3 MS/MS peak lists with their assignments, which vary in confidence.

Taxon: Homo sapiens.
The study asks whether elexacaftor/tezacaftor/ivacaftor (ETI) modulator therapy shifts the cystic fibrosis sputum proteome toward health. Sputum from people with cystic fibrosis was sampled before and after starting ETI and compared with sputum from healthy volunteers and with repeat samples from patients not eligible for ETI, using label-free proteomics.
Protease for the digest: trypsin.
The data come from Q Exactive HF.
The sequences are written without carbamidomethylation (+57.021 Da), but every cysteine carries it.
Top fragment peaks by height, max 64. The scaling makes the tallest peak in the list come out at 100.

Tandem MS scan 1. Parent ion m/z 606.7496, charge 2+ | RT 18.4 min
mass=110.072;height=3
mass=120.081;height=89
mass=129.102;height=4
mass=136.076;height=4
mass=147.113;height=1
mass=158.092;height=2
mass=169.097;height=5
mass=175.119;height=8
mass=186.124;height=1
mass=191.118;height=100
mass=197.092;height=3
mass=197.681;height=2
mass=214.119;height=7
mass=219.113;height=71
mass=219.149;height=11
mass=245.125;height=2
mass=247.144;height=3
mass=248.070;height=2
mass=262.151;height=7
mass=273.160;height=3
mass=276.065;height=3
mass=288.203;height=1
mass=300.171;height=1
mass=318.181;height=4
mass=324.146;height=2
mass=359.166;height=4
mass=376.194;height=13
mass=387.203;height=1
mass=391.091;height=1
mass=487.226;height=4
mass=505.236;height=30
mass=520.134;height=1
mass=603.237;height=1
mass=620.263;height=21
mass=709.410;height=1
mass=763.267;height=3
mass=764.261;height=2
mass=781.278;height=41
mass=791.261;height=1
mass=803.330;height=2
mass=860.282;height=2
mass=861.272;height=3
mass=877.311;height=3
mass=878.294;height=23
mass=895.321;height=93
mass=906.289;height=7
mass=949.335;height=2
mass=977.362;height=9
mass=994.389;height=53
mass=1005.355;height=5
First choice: AFVN[Deamidated]CDENSR
Probability: 80%
Measured neutral mass: 1211.485 Da
Assignments:
mass=110.072;height=3 "unknown"
mass=120.081;height=89 "immonium F"
mass=129.102;height=4 "unknown"
mass=136.076;height=4 "unknown"
mass=147.113;height=1 "unknown"
mass=158.092;height=2 "y1-17"
mass=169.097;height=5 "unknown"
mass=175.119;height=8 "y1"
mass=186.124;height=1 "unknown"
mass=191.118;height=100 "a2"
mass=197.092;height=3 "unknown"
mass=197.681;height=2 "unknown"
mass=214.119;height=7 "unknown"
mass=219.113;height=71 "b2"
mass=219.149;height=11 "int(FV-28)"
mass=245.125;height=2 "y2-17"
mass=247.144;height=3 "int(FV)"
mass=248.070;height=2 "int(N[Deamidated]C-28)"
mass=262.151;height=7 "y2"
mass=273.160;height=3 "unknown"
mass=276.065;height=3 "int(N[Deamidated]C)"
mass=288.203;height=1 "unknown"
mass=300.171;height=1 "b3-18"
mass=318.181;height=4 "b3"
mass=324.146;height=2 "unknown"
mass=359.166;height=4 "y3-17"
mass=376.194;height=13 "y3"
mass=387.203;height=1 "unknown"
mass=391.091;height=1 "int(N[Deamidated]CD)"
mass=487.226;height=4 "y4-18"
mass=505.236;height=30 "y4"
mass=520.134;height=1 "int(N[Deamidated]CDE)"
mass=603.237;height=1 "y5-17"
mass=620.263;height=21 "y5"
mass=709.410;height=1 "unknown"
mass=763.267;height=3 "y6-17"
mass=764.261;height=2 "unknown"
mass=781.278;height=41 "unknown"
mass=791.261;height=1 "unknown"
mass=803.330;height=2 "unknown"
mass=860.282;height=2 "unknown"
mass=861.272;height=3 "unknown"
mass=877.311;height=3 "y7-18"
mass=878.294;height=23 "y7-17"
mass=895.321;height=93 "y7"
mass=906.289;height=7 "unknown"
mass=949.335;height=2 "unknown"
mass=977.362;height=9 "y8-17"
mass=994.389;height=53 "y8"
mass=1005.355;height=5 "unknown"

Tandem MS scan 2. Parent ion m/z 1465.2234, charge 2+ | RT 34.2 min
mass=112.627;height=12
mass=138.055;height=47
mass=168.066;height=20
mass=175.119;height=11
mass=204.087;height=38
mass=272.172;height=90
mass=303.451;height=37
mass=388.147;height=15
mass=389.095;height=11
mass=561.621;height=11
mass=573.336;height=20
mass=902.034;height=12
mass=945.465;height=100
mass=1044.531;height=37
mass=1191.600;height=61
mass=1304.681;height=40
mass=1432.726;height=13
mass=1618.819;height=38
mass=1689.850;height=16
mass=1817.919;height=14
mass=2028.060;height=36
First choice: SDGQLQEGSPIQAWQLFVNEESTIPR
Probability: 99%
Explained intensity: 72%; Backbone bonds with an ion: 13 of 25; Measured neutral mass: 2928.432 Da
Assignments:
mass=112.627;height=12 "unknown"
mass=138.055;height=47 "unknown"
mass=168.066;height=20 "unknown"
mass=175.119;height=11 "y1"
mass=204.087;height=38 "unknown"
mass=272.172;height=90 "y2"
mass=303.451;height=37 "unknown"
mass=388.147;height=15 "b4"
mass=389.095;height=11 "unknown"
mass=561.621;height=11 "unknown"
mass=573.336;height=20 "y5"
mass=902.034;height=12 "unknown"
mass=945.465;height=100 "y8"
mass=1044.531;height=37 "y9"
mass=1191.600;height=61 "y10"
mass=1304.681;height=40 "y11"
mass=1432.726;height=13 "y12"
mass=1618.819;height=38 "y13"
mass=1689.850;height=16 "y14"
mass=1817.919;height=14 "y15"
mass=2028.060;height=36 "y17"

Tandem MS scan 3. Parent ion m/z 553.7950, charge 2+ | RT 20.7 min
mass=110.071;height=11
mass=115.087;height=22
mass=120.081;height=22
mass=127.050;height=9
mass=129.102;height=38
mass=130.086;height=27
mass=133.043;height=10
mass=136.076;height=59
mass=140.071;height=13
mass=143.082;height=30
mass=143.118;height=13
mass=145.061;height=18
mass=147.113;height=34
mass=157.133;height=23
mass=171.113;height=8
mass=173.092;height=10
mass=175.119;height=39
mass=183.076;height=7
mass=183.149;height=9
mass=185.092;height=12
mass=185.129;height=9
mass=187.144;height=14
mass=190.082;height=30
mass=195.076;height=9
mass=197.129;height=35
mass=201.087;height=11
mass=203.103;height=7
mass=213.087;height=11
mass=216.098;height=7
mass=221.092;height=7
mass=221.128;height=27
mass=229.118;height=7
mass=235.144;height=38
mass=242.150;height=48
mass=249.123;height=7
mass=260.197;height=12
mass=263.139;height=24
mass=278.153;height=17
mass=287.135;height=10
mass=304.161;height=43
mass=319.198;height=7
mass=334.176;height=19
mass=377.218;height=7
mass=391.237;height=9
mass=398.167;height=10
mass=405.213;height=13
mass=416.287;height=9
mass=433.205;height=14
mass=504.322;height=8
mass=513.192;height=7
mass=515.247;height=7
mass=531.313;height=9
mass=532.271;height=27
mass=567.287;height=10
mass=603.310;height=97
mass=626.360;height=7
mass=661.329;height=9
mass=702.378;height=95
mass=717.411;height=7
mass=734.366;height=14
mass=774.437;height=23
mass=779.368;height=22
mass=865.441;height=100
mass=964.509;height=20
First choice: AAVYVAVEER
Probability: 99%
Explained intensity: 55%; Backbone bonds with an ion: 8 of 9; Measured neutral mass: 1105.575 Da
Assignments:
mass=110.071;height=11 "unknown"
mass=115.087;height=22 "a2"
mass=120.081;height=22 "unknown"
mass=127.050;height=9 "unknown"
mass=129.102;height=38 "unknown"
mass=130.086;height=27 "unknown"
mass=133.043;height=10 "unknown"
mass=136.076;height=59 "immonium Y"
mass=140.071;height=13 "unknown"
mass=143.082;height=30 "b2"
mass=143.118;height=13 "int(AV-28)"
mass=145.061;height=18 "unknown"
mass=147.113;height=34 "unknown"
mass=157.133;height=23 "unknown"
mass=171.113;height=8 "int(AV)"
mass=173.092;height=10 "unknown"
mass=175.119;height=39 "y1"
mass=183.076;height=7 "unknown"
mass=183.149;height=9 "unknown"
mass=185.092;height=12 "unknown"
mass=185.129;height=9 "unknown"
mass=187.144;height=14 "unknown"
mass=190.082;height=30 "unknown"
mass=195.076;height=9 "unknown"
mass=197.129;height=35 "unknown"
mass=201.087;height=11 "unknown"
mass=203.103;height=7 "unknown"
mass=213.087;height=11 "unknown"
mass=216.098;height=7 "unknown"
mass=221.092;height=7 "unknown"
mass=221.128;height=27 "unknown"
mass=229.118;height=7 "int(VE)"
mass=235.144;height=38 "int(VY-28)"
mass=242.150;height=48 "b3"
mass=249.123;height=7 "unknown"
mass=260.197;height=12 "unknown"
mass=263.139;height=24 "int(VY)"
mass=278.153;height=17 "unknown"
mass=287.135;height=10 "y2-17"
mass=304.161;height=43 "y2"
mass=319.198;height=7 "unknown"
mass=334.176;height=19 "int(AVY)"
mass=377.218;height=7 "a4"
mass=391.237;height=9 "unknown"
mass=398.167;height=10 "unknown"
mass=405.213;height=13 "b4"
mass=416.287;height=9 "unknown"
mass=433.205;height=14 "y3"
mass=504.322;height=8 "unknown"
mass=513.192;height=7 "unknown"
mass=515.247;height=7 "y4-17"
mass=531.313;height=9 "unknown"
mass=532.271;height=27 "y4"
mass=567.287;height=10 "unknown"
mass=603.310;height=97 "y5"
mass=626.360;height=7 "unknown"
mass=661.329;height=9 "unknown"
mass=702.378;height=95 "y6"
mass=717.411;height=7 "unknown"
mass=734.366;height=14 "unknown"
mass=774.437;height=23 "unknown"
mass=779.368;height=22 "unknown"
mass=865.441;height=100 "y7"
mass=964.509;height=20 "y8"